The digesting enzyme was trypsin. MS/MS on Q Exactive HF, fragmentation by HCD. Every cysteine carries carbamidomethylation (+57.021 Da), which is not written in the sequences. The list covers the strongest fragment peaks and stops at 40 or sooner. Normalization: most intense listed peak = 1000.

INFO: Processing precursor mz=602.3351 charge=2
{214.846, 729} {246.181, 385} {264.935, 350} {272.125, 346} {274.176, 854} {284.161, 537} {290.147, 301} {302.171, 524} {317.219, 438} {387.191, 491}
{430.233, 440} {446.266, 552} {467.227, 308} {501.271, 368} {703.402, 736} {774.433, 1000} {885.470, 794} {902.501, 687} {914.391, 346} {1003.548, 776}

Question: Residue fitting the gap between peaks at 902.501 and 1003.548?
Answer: The spacing comes out at 101.047. That corresponds to threonine (T), residue mass 101.048.

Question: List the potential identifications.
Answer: K(+72.02)TQAASVEAVK
Est. probability: 90%
Alternatives: -

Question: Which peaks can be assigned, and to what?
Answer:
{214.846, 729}[?] {246.181, 385}[y2] {264.935, 350}[?] {272.125, 346}[?] {274.176, 854}[a2] {284.161, 537}[b2-H2O] {290.147, 301}[?] {302.171, 524}[b2] {317.219, 438}[y3] {387.191, 491}[int. ASVE]
{430.233, 440}[b3] {446.266, 552}[y4] {467.227, 308}[?] {501.271, 368}[b4] {703.402, 736}[y7] {774.433, 1000}[y8] {885.470, 794}[y9-NH3] {902.501, 687}[y9] {914.391, 346}[?] {1003.548, 776}[y10]